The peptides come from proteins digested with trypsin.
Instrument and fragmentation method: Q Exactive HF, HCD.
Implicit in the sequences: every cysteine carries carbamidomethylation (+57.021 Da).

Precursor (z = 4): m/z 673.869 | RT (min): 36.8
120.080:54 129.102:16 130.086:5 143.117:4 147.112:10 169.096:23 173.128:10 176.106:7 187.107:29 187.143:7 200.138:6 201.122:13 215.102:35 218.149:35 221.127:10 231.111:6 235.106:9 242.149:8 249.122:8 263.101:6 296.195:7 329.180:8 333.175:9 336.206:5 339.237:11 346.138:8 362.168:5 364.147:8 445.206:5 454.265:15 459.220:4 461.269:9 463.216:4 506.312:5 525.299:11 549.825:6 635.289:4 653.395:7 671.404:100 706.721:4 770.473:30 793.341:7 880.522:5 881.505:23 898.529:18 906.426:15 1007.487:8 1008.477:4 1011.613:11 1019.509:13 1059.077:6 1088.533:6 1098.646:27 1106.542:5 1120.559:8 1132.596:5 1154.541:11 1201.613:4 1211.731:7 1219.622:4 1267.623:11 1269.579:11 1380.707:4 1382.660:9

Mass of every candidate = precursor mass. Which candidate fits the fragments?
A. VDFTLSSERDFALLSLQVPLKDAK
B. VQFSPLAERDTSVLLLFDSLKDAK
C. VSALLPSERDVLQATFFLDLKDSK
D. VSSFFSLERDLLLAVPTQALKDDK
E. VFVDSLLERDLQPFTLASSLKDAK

The answer is A.

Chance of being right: 99%
Labelled peaks: 671.404 (y6), 120.080 (immonium F), 215.102 (b2), 218.149 (y2), 770.473 (y7), 187.107 (a2), 1098.646 (y10), 881.505 (y8-NH3), 898.529 (y8), 129.102 (y1-H2O), 454.265 (internal PLKD), 201.122 (y2-NH3), 1011.613 (y9), 339.237 (internal PLK), 525.299 (internal PLKDA), 147.112 (y1), 221.127 (internal FT-CO), 235.106 (internal DF-CO), 461.269 (y4), 333.175 (y3), 249.122 (internal FT), 242.149 (internal LQ), 346.138 (internal DFT-H2O), 329.180 (internal SLQ), 364.147 (internal DFT), 653.395 (y6-H2O), 1211.731 (y11), 200.138 (y2-H2O), 1059.077 (y19^2), 549.825 (y10^2), 231.111 (internal FT-H2O), 263.101 (internal DF), 880.522 (y8-H2O), 445.206 (b4-H2O), 130.086 (y1-NH3), 362.168 (b3), 336.206 (y6^2), 506.312 (y9^2), 463.216 (b4)